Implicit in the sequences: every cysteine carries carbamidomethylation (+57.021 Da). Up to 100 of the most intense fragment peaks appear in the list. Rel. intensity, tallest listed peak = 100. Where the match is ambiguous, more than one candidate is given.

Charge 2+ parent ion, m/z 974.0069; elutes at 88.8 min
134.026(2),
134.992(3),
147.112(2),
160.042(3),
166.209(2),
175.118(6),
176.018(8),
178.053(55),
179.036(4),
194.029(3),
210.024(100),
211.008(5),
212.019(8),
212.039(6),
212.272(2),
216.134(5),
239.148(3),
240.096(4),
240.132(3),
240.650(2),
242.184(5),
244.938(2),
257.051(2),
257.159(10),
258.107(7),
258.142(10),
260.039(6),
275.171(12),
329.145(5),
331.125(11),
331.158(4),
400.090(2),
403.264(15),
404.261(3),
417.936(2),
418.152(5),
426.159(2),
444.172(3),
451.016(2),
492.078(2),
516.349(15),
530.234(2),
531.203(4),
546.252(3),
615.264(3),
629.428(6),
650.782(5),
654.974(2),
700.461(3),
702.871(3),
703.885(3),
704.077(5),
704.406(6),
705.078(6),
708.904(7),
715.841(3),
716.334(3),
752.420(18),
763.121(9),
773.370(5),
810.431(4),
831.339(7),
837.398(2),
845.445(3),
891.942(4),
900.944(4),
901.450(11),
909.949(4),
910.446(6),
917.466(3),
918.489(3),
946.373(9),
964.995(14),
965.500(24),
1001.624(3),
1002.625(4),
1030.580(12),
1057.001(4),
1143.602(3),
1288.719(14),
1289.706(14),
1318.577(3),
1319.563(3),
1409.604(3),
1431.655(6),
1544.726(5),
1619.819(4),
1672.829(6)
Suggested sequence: (+42.01)-ASGADSKGDDLSTAILKQK 0.99
Monoisotopic mass: 1945.9956 Da; Share of listed intensity explained: 41%; Bond coverage: 15 of 18; Protein: Transitional endoplasmic reticulum ATPase (VCP, P55072); Position in protein: 2-20; Organism: Homo sapiens; Precursor neutral mass: 1945.999 Da; Stretches of unproven order: S2-G3, G8-D9, S12-T13
Peaks accounted for:
  147.112 y1
  275.171 y2
  403.264 y3
  516.349 y4
  629.428 y5
  700.461 y6
  1001.624 y9
  1288.719 y12
  708.904 y13++
  752.420 y14++
  845.445 y16++
  917.466 y18++
  258.107 b3
  329.145 b4
  444.172 b5
  531.203 b6
  831.339 b9
  946.373 b10
  530.234 b11++
  1318.577 b14
  1431.655 b15
  1544.726 b16
  1672.829 b17
  900.944 b18++
  257.159 y2-H2O
  258.142 y2-NH3
  240.096 b3-H2O
  426.159 b5-H2O
  615.264 b13-H2O++
  650.782 b14-H2O++
  891.942 b18-H2O++
  964.995 p-H2O++
  965.500 p-NH3++
  331.125 int SGAD
  331.158 int DSK
  1002.625 y9 iso1

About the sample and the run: The study covers Homo sapiens and Mus musculus. Enzyme: trypsin. Data acquired on Q Exactive.